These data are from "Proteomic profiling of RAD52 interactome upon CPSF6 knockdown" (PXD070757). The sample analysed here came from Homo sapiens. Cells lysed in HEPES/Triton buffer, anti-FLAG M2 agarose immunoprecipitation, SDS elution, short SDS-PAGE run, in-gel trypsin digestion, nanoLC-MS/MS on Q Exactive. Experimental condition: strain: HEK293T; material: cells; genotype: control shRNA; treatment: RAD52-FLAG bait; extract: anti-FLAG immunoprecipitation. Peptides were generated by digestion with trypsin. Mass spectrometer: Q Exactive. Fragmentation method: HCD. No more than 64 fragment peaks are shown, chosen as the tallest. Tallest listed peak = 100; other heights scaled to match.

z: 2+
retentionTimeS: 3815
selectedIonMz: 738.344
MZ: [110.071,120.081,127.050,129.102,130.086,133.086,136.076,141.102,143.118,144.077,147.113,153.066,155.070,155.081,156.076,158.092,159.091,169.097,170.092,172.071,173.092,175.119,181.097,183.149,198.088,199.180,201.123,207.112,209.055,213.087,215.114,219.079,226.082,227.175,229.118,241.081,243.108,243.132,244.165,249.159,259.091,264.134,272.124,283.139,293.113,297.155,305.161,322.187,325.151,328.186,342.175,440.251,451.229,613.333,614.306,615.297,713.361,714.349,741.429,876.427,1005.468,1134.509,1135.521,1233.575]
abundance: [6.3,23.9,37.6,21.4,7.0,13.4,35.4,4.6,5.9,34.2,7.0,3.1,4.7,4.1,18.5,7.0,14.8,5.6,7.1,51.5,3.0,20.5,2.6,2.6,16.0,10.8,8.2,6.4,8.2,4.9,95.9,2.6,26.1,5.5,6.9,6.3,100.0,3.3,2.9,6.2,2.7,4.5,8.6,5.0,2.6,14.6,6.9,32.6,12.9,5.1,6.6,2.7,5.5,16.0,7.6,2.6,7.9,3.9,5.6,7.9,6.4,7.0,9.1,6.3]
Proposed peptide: (+57.02)-NAVEEYVYEFR 0.80
Measured neutral mass: 1474.673 Da
Matched peaks: 175.119 y1, 322.187 y2, 451.229 y3, 713.361 y5, 876.427 y6, 1005.468 y7, 1134.509 y8, 1233.575 y9, 172.071 b1, 243.108 b2, 342.175 b3, 158.092 y1-NH3, 305.161 y2-NH3, 226.082 b2-NH3, 325.151 b3-NH3, 144.077 a1, 215.114 a2, 201.123 int. VE-CO, 229.118 int. VE, 241.081 int. EE-H2O, 259.091 int. EE, 293.113 int. EY, 120.081 imm(F), 136.076 imm(Y), 1135.521 y8 iso1